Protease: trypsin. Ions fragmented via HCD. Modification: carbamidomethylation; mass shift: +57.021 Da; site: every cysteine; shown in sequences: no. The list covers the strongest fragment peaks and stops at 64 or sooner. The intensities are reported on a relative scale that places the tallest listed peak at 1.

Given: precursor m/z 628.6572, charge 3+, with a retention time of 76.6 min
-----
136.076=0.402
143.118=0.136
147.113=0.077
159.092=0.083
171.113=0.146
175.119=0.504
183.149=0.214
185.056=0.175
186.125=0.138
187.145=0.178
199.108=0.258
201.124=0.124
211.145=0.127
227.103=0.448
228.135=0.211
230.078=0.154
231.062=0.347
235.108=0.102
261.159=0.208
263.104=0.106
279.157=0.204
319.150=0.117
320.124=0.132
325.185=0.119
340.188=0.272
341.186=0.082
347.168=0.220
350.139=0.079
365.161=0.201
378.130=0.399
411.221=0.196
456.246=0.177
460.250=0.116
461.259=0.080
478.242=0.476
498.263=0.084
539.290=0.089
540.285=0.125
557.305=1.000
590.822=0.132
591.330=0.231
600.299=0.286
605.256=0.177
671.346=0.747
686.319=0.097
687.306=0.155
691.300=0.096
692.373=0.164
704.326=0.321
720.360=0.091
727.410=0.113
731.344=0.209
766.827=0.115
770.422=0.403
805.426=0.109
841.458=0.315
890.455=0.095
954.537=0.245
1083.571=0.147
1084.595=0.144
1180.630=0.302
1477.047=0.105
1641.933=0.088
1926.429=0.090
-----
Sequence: DDFLNVPELAVNPLGDR
Confidence: 99%
Calculated mass: 1882.9425 Da
Precursor mass error: +3.9 ppm
Bond coverage: 13 of 16
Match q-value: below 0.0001
Neutral mass: 1882.950 Da
Order not fixed by the main ion series: L4-N5, G15-D16
Labelled peaks: 143.118 [internal AV-CO] | 171.113 [internal AV] | 175.119 [y1] | 183.149 [internal PL-CO] | 199.108 [internal PE-CO] | 211.145 [internal PL] | 227.103 [internal PE] | 228.135 [internal LN] | 231.062 [b2] | 235.108 [internal DF-CO] | 261.159 [internal FL] | 263.104 [internal DF] | 279.157 [y5^2] | 325.185 [internal NPL] | 340.188 [internal PEL] | 347.168 [y3] | 350.139 [a3] | 378.130 [b3] | 460.250 [y4] | 539.290 [y5-H2O] | 540.285 [y5-NH3] | 557.305 [y5] | 590.822 [y11^2] | 605.256 [b5] | 671.346 [y6] | 686.319 [b6-H2O] | 687.306 [b6-NH3] | 704.326 [b6] | 770.422 [y7] | 841.458 [y8] | 954.537 [y9] | 1083.571 [y10] | 1180.630 [y11]